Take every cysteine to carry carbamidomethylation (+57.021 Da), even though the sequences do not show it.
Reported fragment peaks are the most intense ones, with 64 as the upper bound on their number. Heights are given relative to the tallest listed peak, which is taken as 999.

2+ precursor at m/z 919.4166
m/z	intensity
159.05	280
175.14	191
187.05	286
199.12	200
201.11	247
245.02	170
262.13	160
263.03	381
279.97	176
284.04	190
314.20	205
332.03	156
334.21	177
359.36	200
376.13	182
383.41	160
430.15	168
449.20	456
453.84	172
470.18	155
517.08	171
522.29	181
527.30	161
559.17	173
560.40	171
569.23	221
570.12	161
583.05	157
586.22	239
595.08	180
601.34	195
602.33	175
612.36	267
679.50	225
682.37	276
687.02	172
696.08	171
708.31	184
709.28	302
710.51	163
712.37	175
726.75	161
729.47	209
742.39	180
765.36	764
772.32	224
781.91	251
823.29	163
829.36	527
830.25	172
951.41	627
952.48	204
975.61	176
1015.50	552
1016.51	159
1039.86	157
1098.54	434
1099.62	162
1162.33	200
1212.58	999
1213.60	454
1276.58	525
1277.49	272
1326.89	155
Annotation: y1 at 175.14 | y4 at 586.22 | y6 at 772.32 | y7 at 829.36 | y8 at 1015.50 | y10 at 1276.58 | b2 at 187.05 | b3 at 334.21 | b4 at 449.20 | b7 at 823.29 | y4-NH3 at 569.23 | y7 iso1 at 830.25 | y8 iso1 at 1016.51 | y10 iso1 at 1277.49
Top candidate: SVM[+15.9949]DINFWGSVYM[+15.9949]TR
Confidence: high, 99%
PTMs: oxidation on M3 and oxidation on M13; Calculated monoisotopic mass: 1836.8175 Da

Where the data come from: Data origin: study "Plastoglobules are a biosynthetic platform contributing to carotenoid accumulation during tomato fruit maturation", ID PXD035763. Sample: Solanum lycopersicum. Experimental condition: strain: Micro-Tom; material: fruit plastoglobules. For digestion, trypsin was used. The measurements were made on Orbitrap Exploris 480. Fragment m/z values are accurate only to about 0.5.